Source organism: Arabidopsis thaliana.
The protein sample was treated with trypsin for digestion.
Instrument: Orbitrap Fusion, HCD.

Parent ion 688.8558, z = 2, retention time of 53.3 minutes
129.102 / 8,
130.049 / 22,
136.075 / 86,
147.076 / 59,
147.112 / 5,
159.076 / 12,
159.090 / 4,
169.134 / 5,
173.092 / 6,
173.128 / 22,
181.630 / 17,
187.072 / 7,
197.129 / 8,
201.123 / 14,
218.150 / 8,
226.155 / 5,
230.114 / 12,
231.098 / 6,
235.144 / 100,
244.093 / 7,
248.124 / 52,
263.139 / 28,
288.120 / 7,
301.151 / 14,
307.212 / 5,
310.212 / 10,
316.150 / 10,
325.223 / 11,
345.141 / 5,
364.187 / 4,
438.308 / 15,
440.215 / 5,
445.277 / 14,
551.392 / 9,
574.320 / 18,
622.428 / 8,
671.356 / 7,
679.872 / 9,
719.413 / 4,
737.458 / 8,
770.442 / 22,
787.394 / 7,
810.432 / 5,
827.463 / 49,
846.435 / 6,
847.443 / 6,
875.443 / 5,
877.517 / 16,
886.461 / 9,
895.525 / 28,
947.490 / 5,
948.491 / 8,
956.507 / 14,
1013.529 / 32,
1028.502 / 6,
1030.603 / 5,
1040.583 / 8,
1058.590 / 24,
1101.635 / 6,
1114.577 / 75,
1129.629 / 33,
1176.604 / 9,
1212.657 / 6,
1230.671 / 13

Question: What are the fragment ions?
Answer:
ion	m/z
a2	235.144
imm Y	136.075
y11	1114.577
y8	827.463
y10	1013.529
b2	263.139
y7	770.442
y5	574.320
y4	445.277
y9	956.507
y2-NH3	201.123
int(TG)	159.076
y2	218.150
int(PV)	197.129
y1-H2O	129.102
int(GE)	187.072
int(EN)	244.093
int(TGE)	288.120
int(PV-CO)	169.134
int(PVEN)	440.215
int(TGEG)	345.141
y1	147.112
y8-NH3	810.432
b3	364.187

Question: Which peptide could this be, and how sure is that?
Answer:
* YVTGEGPVENLAK - 0.99

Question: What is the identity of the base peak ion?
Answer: m/z 235.144 is identified as a2, representing the first 2 residues (YV), charge 1+, minus CO.

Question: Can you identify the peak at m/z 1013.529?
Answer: m/z 1013.529 is identified as y10, representing the last 10 residues (GEGPVENLAK), charge 1+.

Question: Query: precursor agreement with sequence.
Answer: The computed m/z is 688.8564; the error is therefore -0.9 ppm.